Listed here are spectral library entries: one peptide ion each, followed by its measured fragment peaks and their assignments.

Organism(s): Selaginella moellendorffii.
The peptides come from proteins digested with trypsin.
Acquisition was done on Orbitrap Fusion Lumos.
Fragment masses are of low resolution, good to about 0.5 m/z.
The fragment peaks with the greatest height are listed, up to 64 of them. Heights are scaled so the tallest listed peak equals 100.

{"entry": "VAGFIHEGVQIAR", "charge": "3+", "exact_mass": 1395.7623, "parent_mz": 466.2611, "x": [171.2,283.3,284.3,311.1,359.4,432.6,448.5,455.6,456.6,457.6,487.4,512.1,585.6,599.7,605.6,614.3,620.5,621.5,622.4,649.7,650.6,783.6,784.6], "rel": [1.7,4.9,1.1,2.5,1.1,1.2,1.9,2.7,2.7,3.6,1.7,4.9,2.7,1.0,1.3,100.0,12.1,5.7,1.3,32.0,3.0,2.2,1.5], "ann": ["","","","","","","","","","","","y9^2","y10^2","","","y11^2","","","","y12^2","","",""]}
Confidence: 99%

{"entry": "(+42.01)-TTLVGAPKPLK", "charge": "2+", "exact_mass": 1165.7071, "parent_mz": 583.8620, "x": [227.2,340.3,357.3,358.3,457.4,461.7,462.7,470.5,473.2,512.6,514.5,521.6,527.4,543.6,545.6,548.6,549.5,550.6,552.1,553.4,554.4,556.4,557.5,558.5,561.7,562.6,563.7,564.6,565.8,566.6,567.6,569.0,570.0,571.2,572.3,573.2,574.1,575.2,576.1,626.6,630.3,645.8,653.6,654.7,674.6,679.6,683.6,686.6,693.7,705.8,706.6,710.6,711.7,712.7,717.8,809.7,810.7,811.8,825.6,892.7,923.7,965.8,966.7,1021.8], "rel": [9.0,13.3,13.5,43.2,19.3,6.7,7.0,13.3,8.5,14.2,20.2,8.3,6.9,8.1,7.7,6.8,7.9,6.7,8.1,10.8,8.2,9.1,9.7,15.1,12.4,13.0,18.8,24.7,21.8,38.1,9.2,11.3,9.9,14.6,24.7,16.5,41.9,100.0,45.1,7.2,15.7,7.0,12.0,10.0,7.0,9.2,14.3,6.8,7.2,55.3,11.3,86.7,59.3,13.8,9.2,33.5,21.6,10.2,7.0,6.8,7.3,14.4,13.1,11.6], "ann": ["b2-18","b3-18 or y3-17","y3","b3","b4","","","","","y10^2","b5","","","","","","","","","","","","","","","","","","","","","","","","","","","prec-18^2","","","","","y6","","","","","","y7-17","","","y7","","","","y8","","","","","","","",""]}
Confidence: 99%